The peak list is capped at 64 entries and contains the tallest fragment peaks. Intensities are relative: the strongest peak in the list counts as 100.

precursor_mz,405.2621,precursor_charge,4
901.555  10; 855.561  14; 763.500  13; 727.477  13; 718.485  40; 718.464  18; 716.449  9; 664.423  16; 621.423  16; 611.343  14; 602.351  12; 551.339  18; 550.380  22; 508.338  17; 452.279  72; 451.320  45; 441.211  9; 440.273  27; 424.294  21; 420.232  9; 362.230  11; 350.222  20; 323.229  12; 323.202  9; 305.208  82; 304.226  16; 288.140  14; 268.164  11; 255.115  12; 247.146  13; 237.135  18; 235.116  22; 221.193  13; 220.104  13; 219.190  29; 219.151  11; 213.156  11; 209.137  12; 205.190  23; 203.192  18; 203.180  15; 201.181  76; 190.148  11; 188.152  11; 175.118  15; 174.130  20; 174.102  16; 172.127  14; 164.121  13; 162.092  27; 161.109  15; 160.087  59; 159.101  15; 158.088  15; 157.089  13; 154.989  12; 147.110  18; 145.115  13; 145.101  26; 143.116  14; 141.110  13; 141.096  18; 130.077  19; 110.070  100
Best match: (itraq8)-FVLVHPAVK(itraq8)
ID confidence: confident, 99%
Mods: an iTRAQ 8-plex tag on the N-terminus and an iTRAQ 8-plex tag on K9; Elemental formula: C64[13C]14H128N18[15N]2O16; Monoisotopic mass: 1617.0228 Da; Error: -2.1 ppm; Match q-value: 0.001; From protein: Crooked neck-like protein 1 (Crnkl1, P63154); Residues the ladder does not order: none
Peak assignments:
901.555  10 ?; 855.561  14 ?; 763.500  13 b4; 727.477  13 ?; 718.485  40 y4; 718.464  18 ?; 716.449  9 ?; 664.423  16 b3; 621.423  16 y3; 611.343  14 ?; 602.351  12 ?; 551.339  18 b2; 550.380  22 y2; 508.338  17 ?; 452.279  72 b1; 451.320  45 y1; 441.211  9 ?; 440.273  27 ?; 424.294  21 a1; 420.232  9 ?; 362.230  11 ?; 350.222  20 ?; 323.229  12 ?; 323.202  9 ?; 305.208  82 ?; 304.226  16 ?; 288.140  14 ?; 268.164  11 internal PAV; 255.115  12 ?; 247.146  13 ?; 237.135  18 ?; 235.116  22 ?; 221.193  13 ?; 220.104  13 ?; 219.190  29 ?; 219.151  11 ?; 213.156  11 ?; 209.137  12 ?; 205.190  23 ?; 203.192  18 ?; 203.180  15 ?; 201.181  76 ?; 190.148  11 ?; 188.152  11 ?; 175.118  15 ?; 174.130  20 ?; 174.102  16 ?; 172.127  14 ?; 164.121  13 ?; 162.092  27 ?; 161.109  15 ?; 160.087  59 ?; 159.101  15 ?; 158.088  15 ?; 157.089  13 ?; 154.989  12 ?; 147.110  18 ?; 145.115  13 ?; 145.101  26 ?; 143.116  14 ?; 141.110  13 ?; 141.096  18 ?; 130.077  19 ?; 110.070  100 Imm-H

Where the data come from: The origin of the sample is Mus musculus. Sample conditions: material: cultured fibroblast cells; time: 24 h treatment; medium: DMEM with 10% fetal bovine serum; mixed in run: normal NIH-3T3 and Ras-transformed NIH-3T3 cells treated with vehicle (DMSO), geldanamycin, PU-H71 or pochoxime A. Digestion protease: trypsin. Instrument for these spectra: TripleTOF 5600.